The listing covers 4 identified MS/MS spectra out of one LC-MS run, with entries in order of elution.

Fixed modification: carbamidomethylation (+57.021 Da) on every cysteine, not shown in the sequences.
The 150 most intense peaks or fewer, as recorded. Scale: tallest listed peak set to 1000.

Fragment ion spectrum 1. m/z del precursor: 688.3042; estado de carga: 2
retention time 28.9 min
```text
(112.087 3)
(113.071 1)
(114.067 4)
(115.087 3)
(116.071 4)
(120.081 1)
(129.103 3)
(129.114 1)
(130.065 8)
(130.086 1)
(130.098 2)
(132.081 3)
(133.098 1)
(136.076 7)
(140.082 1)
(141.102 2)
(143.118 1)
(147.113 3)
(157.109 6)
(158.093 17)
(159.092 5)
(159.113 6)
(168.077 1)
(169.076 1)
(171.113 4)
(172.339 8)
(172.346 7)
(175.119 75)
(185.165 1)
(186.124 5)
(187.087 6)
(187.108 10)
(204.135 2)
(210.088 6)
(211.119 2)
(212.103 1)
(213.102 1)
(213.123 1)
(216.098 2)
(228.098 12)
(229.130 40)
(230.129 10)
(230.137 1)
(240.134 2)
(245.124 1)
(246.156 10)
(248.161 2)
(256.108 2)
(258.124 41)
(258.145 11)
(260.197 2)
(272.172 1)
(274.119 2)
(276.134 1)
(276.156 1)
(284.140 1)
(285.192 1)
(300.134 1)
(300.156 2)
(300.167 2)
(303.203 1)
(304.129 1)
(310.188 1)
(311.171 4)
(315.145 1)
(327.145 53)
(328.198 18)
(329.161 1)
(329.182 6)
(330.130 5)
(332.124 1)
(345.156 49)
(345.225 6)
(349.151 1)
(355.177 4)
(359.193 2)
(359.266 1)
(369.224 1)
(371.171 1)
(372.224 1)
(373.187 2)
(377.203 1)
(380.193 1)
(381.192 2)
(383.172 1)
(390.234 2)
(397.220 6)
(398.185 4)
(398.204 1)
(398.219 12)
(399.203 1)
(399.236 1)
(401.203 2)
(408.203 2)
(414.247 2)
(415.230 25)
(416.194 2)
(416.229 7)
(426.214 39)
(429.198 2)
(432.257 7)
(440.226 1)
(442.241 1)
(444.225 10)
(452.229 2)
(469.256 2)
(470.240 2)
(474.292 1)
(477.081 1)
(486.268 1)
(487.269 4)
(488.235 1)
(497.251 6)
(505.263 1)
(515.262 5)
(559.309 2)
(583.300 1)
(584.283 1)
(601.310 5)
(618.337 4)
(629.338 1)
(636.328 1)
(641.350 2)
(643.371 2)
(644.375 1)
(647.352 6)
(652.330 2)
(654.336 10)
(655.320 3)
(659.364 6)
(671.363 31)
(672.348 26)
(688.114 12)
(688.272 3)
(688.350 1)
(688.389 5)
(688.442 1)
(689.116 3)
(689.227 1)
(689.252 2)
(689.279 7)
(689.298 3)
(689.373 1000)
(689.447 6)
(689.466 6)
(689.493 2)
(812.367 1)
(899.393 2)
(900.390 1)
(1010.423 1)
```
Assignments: 147.113 -> y1 +K | 248.161 -> y2 +T | 377.203 -> y3 +E | 505.263 -> y4 +Q | 652.330 -> y5 +F | 812.367 -> y6 +C | 899.393 -> y7 +S | 349.151 -> b3 +QGY | 129.103 -> y1-H2O | 130.086 -> y1-NH3 | 359.193 -> y3-H2O | 488.235 -> y4-NH3 | 1010.423 -> y8-NH3 | 168.077 -> b2-H2O | 332.124 -> b3-NH3 | 158.093 -> a2 | 120.081 -> imm(F) | 136.076 -> imm(Y) | 900.390 -> y7 M+1
Candidates:
1. QGYQSCFQETK (highly likely, 90%)

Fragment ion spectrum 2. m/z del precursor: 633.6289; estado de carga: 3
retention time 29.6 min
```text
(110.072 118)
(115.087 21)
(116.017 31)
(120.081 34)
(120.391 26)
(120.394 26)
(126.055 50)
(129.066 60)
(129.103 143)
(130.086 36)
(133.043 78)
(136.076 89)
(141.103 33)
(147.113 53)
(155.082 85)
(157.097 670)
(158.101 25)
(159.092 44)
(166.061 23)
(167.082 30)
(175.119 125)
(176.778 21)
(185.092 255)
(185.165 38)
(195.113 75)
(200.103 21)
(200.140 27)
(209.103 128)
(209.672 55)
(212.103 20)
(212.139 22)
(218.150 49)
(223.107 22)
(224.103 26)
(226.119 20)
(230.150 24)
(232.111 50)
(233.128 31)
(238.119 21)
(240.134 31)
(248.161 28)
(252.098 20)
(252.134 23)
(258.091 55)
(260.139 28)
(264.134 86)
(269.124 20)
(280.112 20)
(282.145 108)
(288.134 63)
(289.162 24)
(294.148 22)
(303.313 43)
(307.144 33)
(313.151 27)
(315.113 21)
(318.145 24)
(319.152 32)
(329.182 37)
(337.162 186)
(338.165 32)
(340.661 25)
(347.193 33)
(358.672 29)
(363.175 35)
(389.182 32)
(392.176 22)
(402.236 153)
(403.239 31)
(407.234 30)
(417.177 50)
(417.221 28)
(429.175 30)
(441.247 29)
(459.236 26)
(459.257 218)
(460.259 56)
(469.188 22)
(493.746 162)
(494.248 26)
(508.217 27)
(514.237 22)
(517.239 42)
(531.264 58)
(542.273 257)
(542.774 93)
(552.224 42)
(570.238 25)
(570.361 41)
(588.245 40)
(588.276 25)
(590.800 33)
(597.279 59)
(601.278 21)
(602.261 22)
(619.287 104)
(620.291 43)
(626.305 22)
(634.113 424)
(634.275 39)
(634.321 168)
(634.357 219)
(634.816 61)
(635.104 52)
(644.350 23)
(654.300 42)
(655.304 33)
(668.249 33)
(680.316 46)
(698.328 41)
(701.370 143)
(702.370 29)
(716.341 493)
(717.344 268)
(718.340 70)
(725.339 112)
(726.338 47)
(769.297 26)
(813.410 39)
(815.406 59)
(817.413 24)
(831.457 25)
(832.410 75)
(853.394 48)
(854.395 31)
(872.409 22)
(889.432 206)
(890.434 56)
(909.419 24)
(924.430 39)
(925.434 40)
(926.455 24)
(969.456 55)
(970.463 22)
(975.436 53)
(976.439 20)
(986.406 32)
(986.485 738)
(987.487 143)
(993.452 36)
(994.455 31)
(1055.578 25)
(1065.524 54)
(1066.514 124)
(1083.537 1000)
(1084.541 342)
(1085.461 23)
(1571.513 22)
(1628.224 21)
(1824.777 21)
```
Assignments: 147.113 -> y1 +K | 248.161 -> y2 +T | 402.236 -> y4 +PG | 459.257 -> y5 +G | 619.287 -> y6 +C | 716.341 -> y7 +P | 358.672 -> y7^2 | 815.406 -> y8 +V | 975.436 -> y9 +C | 209.103 -> b2 +AH | 337.162 -> b3 +Q | 597.279 -> b5 +PY | 654.300 -> b6 +G | 725.339 -> b7 +A | 363.175 -> b7^2 | 853.394 -> b8 +Q | 924.430 -> b9 +A | 129.103 -> y1-H2O | 130.086 -> y1-NH3 | 230.150 -> y2-H2O | 441.247 -> y5-H2O | 601.278 -> y6-H2O | 602.261 -> y6-NH3 | 698.328 -> y7-H2O | 319.152 -> b3-H2O | 626.305 -> a6 | 212.103 -> int. GPG | 313.151 -> int. GPGT | 315.113 -> int. PCG | 318.145 -> int. PYG | 389.182 -> int. QPY | 469.188 -> int. PCGPG | 517.239 -> int. PYGAQ | 570.238 -> int. PCGPGT | 588.276 -> int. PYGAQA | 110.072 -> imm(H) | 133.043 -> imm(C(cam)) | 136.076 -> imm(Y) | 338.165 -> b3 M+1 | 403.239 -> y4 M+1 | 460.259 -> y5 M+1 | 620.291 -> y6 M+1 | 655.304 -> b6 M+1 | 717.344 -> y7 M+1 | 726.338 -> b7 M+1 | 854.395 -> b8 M+1 | 925.434 -> b9 M+1 | 976.439 -> y9 M+1
Candidates:
1. AHQPYGAQACVPCGPGTK (almost certain, 99%)
Apparently also in the isolation window: SPPPGMGLNQNR (2+), giving 175.119 -> y1 | 185.092 -> b2 | 282.145 -> b3 | 289.162 -> y2 | 417.221 -> y3 | 531.264 -> y4 | 644.350 -> y5 | 701.370 -> y6 | 832.410 -> y7 | 889.432 -> y8 | 986.485 -> y9 | 1083.537 -> y10

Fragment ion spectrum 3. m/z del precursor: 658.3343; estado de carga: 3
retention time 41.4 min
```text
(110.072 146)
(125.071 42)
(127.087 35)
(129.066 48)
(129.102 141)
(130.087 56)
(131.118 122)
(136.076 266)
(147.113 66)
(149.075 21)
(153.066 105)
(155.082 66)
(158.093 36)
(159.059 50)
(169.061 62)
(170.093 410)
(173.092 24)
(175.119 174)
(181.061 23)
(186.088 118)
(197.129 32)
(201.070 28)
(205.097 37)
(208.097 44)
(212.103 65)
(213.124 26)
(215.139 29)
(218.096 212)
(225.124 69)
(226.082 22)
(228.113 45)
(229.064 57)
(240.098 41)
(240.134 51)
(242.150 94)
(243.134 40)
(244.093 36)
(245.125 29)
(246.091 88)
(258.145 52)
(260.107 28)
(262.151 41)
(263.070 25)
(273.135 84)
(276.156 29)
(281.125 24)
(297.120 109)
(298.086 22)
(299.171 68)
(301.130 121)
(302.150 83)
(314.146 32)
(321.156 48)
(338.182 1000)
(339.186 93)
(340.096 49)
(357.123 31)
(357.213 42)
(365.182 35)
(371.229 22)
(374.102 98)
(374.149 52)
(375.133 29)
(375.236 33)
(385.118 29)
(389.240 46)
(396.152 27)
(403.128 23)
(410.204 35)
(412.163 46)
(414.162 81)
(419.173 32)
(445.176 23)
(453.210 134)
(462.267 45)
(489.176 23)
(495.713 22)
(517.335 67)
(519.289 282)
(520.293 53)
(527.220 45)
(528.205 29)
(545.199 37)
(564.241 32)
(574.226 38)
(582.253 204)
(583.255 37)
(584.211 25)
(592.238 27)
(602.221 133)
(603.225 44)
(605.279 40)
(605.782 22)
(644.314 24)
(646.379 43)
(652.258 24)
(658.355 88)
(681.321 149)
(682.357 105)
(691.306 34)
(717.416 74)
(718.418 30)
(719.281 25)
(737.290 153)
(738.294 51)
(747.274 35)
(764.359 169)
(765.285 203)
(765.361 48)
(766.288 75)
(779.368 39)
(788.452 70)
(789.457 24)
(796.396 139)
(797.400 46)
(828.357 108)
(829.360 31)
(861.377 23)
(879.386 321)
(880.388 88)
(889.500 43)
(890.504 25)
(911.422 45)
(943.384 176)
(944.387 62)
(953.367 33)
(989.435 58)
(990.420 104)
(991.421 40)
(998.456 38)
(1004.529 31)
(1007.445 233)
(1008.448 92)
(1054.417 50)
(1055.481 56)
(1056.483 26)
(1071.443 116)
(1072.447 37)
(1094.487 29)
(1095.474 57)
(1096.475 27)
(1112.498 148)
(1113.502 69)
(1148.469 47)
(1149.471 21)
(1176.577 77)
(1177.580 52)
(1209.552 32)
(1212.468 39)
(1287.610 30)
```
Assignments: 147.113 -> y1 +K | 276.156 -> y2 +E | 389.240 -> y3 +L | 517.335 -> y4 +K | 646.379 -> y5 +E | 717.416 -> y6 +A | 788.452 -> y7 +A | 889.500 -> y8 +T | 1004.529 -> y9 +D | 1176.577 -> y11 +GD | 242.150 -> b2 +LQ | 299.171 -> b3 +G | 129.102 -> y1-H2O | 130.087 -> y1-NH3 | 258.145 -> y2-H2O | 371.229 -> y3-H2O | 1287.610 -> y12-NH3 | 644.314 -> y12-NH3^2 | 225.124 -> b2-NH3 | 410.204 -> b4-NH3 | 718.418 -> y6 M+1 | 789.457 -> y7 M+1 | 890.504 -> y8 M+1 | 1177.580 -> y11 M+1
Candidates:
1. LQGQLEQGDDTAAEKLEK (highly likely, 90%)
Apparently also in the isolation window: NMQDM(ox)VEDYR (2+), giving 175.119 -> y1 | 246.091 -> b2 | 338.182 -> y2 | 374.149 -> b3 | 453.210 -> y3 | 489.176 -> b4 | 582.253 -> y4 | 681.321 -> y5 | 828.357 -> y6 | 943.384 -> y7 | 1071.443 -> y8

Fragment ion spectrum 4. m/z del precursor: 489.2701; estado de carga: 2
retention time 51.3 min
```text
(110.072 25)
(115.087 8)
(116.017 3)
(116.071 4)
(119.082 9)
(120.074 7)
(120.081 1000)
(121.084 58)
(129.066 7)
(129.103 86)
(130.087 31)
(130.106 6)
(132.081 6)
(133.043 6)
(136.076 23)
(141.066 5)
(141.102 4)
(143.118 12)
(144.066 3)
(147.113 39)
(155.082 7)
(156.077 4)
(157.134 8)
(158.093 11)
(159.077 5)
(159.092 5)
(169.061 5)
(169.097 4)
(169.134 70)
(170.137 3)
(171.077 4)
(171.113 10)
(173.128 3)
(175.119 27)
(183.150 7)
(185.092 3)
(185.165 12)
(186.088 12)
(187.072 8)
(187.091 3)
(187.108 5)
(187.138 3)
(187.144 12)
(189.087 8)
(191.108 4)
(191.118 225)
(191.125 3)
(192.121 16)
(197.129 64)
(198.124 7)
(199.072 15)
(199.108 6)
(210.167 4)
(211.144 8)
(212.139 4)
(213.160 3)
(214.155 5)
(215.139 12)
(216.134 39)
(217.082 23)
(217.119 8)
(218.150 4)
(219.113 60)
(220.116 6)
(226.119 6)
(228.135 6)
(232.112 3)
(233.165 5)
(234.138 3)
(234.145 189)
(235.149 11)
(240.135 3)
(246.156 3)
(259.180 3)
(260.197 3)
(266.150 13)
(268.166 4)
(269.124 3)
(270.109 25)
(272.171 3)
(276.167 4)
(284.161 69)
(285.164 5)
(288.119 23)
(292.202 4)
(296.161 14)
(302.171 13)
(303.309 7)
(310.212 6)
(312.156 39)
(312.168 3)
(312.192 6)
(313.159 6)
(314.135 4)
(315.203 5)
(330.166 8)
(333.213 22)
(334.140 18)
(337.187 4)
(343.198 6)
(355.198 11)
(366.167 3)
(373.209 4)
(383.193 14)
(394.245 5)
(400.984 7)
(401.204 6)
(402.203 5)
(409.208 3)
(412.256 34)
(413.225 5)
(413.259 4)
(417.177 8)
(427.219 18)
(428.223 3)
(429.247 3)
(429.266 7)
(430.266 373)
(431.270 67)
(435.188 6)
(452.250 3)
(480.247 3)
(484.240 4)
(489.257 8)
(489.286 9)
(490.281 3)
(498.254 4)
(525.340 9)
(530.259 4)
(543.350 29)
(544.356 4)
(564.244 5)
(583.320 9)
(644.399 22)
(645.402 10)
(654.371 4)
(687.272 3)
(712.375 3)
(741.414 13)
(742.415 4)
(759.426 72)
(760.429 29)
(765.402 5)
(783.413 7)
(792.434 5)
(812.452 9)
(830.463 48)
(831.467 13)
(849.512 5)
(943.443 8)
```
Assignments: 147.113 -> y1 +K | 234.145 -> y2 +S | 333.213 -> y3 +V | 430.266 -> y4 +P | 543.350 -> y5 +L | 644.399 -> y6 +T | 759.426 -> y7 +D | 830.463 -> y8 +A | 219.113 -> b2 +FA | 334.140 -> b3 +D | 435.188 -> b4 +T | 129.103 -> y1-H2O | 130.087 -> y1-NH3 | 216.134 -> y2-H2O | 217.119 -> y2-NH3 | 315.203 -> y3-H2O | 412.256 -> y4-H2O | 525.340 -> y5-H2O | 741.414 -> y7-H2O | 812.452 -> y8-H2O | 417.177 -> b4-H2O | 530.259 -> b5-H2O | 191.118 -> a2 | 159.077 -> int. AD-CO | 169.097 -> int. VS-H2O | 169.134 -> int. PV-CO | 183.150 -> int. LP-CO | 187.072 -> int. AD | 187.108 -> int. VS | 187.144 -> int. TL-CO | 189.087 -> int. DT-CO | 197.129 -> int. PV | 199.072 -> int. DT-H2O | 211.144 -> int. LP | 215.139 -> int. TL | 217.082 -> int. DT | 266.150 -> int. PVS-H2O | 270.109 -> int. ADT-H2O | 284.161 -> int. PVS | 288.119 -> int. ADT | 310.212 -> int. LPV | 312.156 -> int. DTL-H2O | 312.192 -> int. TLP | 330.166 -> int. DTL | 401.204 -> int. ADTL | 427.219 -> int. DTLP | 120.081 -> imm(F) | 121.084 -> imm(F) M+1 | 130.106 -> y1-H2O M+1 | 170.137 -> int. PV-CO M+1 | 192.121 -> a2 M+1 | 220.116 -> b2 M+1 | 235.149 -> y2 M+1 | 285.164 -> int. PVS M+1 | 313.159 -> int. DTL-H2O M+1 | 413.259 -> y4-H2O M+1 | 428.223 -> int. DTLP M+1 | 431.270 -> y4 M+1 | 544.356 -> y5 M+1 | 645.402 -> y6 M+1 | 742.415 -> y7-H2O M+1 | 760.429 -> y7 M+1 | 831.467 -> y8 M+1
Candidates:
1. FADTLPVSK (almost certain, 99%)
Apparently also in the isolation window: LVQALCEQIHTR (3+), giving 175.119 -> y1 | 213.160 -> b2 | 276.167 -> y2 | 413.225 -> y3 | 654.371 -> y5 | 783.413 -> y6 | 943.443 -> y7

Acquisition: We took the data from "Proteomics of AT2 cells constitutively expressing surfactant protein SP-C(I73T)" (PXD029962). Organism: Mus musculus. Experimental condition: strain: C57BL/6J; material: isolated lung alveolar type 2 cells; genotype: Sftpc I73T knock-in (I73T/CreERT). The digestion used trypsin. The fragmentation method was HCD, and the measurements were made on Q Exactive HF.